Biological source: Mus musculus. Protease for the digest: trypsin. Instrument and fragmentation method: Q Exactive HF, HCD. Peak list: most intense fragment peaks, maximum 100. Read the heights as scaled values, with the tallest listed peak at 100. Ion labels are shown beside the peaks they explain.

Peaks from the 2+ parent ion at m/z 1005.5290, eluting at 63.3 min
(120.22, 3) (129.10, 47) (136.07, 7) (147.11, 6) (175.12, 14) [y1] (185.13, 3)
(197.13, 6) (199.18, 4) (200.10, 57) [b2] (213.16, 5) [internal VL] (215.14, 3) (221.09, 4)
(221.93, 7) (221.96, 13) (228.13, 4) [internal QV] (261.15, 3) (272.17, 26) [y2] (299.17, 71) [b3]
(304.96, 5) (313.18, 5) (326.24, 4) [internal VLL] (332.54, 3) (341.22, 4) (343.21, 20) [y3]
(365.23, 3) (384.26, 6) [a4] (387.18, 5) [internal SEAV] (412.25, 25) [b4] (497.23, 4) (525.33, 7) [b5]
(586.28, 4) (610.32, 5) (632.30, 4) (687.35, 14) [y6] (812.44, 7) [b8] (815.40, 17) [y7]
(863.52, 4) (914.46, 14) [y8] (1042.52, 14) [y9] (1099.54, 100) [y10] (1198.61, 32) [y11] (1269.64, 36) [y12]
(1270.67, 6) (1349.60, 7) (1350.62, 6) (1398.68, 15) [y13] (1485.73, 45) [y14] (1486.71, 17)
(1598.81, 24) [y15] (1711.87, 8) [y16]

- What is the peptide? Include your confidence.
  * AQVLLSEAVGQVQSQEAPR [0.99]